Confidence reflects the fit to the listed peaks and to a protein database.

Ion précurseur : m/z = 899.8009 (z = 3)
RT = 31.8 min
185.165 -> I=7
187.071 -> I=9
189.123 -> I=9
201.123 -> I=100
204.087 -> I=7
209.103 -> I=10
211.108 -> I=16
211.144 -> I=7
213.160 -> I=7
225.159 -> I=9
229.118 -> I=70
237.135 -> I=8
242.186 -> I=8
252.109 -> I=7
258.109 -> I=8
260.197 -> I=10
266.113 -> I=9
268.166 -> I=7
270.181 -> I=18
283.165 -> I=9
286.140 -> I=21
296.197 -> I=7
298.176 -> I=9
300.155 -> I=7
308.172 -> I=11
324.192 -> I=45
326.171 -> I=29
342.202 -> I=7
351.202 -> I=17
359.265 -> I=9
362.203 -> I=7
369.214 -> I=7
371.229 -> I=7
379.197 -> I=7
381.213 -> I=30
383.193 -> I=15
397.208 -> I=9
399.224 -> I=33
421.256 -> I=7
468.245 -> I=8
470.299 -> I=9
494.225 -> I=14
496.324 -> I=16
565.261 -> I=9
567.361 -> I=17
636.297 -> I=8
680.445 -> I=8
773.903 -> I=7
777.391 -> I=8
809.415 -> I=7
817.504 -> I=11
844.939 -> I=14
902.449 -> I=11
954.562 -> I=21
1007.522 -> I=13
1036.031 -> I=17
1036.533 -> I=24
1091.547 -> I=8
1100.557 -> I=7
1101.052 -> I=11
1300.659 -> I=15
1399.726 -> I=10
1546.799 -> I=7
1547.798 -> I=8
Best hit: EVLGVEGPIDAAFVCQDHHIAHVIK
How sure: 99%
Chemical formula: C121H189N33O35S
Theoretical neutral mass: 2696.3745 Da
Error: +2.4 ppm
Share of listed intensity explained: 83%
Stretches of unproven order: E1-V2, P8-I9, C15-D17, I24-K25
Annotation:
185.165 -> I=7 <internal VL-CO>
187.071 -> I=9 <internal EG>
189.123 -> I=9 <?>
201.123 -> I=100 <a(2)>
204.087 -> I=7 <?>
209.103 -> I=10 <internal AH>
211.108 -> I=16 <b(2)-H2O>
211.144 -> I=7 <internal PI>
213.160 -> I=7 <internal VL>
225.159 -> I=9 <?>
229.118 -> I=70 <b(2)>
237.135 -> I=8 <internal HV>
242.186 -> I=8 <y(2)-H2O>
252.109 -> I=7 <?>
258.109 -> I=8 <internal DAA>
260.197 -> I=10 <y(2)>
266.113 -> I=9 <?>
268.166 -> I=7 <internal GPI>
270.181 -> I=18 <internal VLG>
283.165 -> I=9 <?>
286.140 -> I=21 <internal GVE>
296.197 -> I=7 <?>
298.176 -> I=9 <?>
300.155 -> I=7 <internal IDA>
308.172 -> I=11 <internal AHV>
324.192 -> I=45 <b(3)-H2O>
326.171 -> I=29 <internal PID>
342.202 -> I=7 <b(3)>
351.202 -> I=17 <?>
359.265 -> I=9 <y(3)>
362.203 -> I=7 <?>
369.214 -> I=7 <?>
371.229 -> I=7 <a(4)>
379.197 -> I=7 <?>
381.213 -> I=30 <b(4)-H2O>
383.193 -> I=15 <internal VEGP>
397.208 -> I=9 <internal EGPI>
399.224 -> I=33 <b(4)>
421.256 -> I=7 <internal IAHV>
468.245 -> I=8 <internal PIDAA>
470.299 -> I=9 <?>
494.225 -> I=14 <?>
496.324 -> I=16 <y(4)>
565.261 -> I=9 <?>
567.361 -> I=17 <y(5)>
636.297 -> I=8 <?>
680.445 -> I=8 <y(6)>
773.903 -> I=7 <y(13)^2>
777.391 -> I=8 <?>
809.415 -> I=7 <y(14)^2>
817.504 -> I=11 <y(7)>
844.939 -> I=14 <y(15)^2>
902.449 -> I=11 <y(16)^2>
954.562 -> I=21 <y(8)>
1007.522 -> I=13 <y(18)^2>
1036.031 -> I=17 <y(19)^2>
1036.533 -> I=24 <y(19)^2 M+1>
1091.547 -> I=8 <y(20)-H2O^2>
1100.557 -> I=7 <y(20)^2>
1101.052 -> I=11 <y(20)^2 M+1>
1300.659 -> I=15 <y(11)>
1399.726 -> I=10 <y(12)>
1546.799 -> I=7 <y(13)>
1547.798 -> I=8 <y(13) M+1>

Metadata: Conditions of this sample: organism: Vibrio anguillarum. Proteins were proteolysed with trypsin. Instrument: Q Exactive (fragmentation by HCD).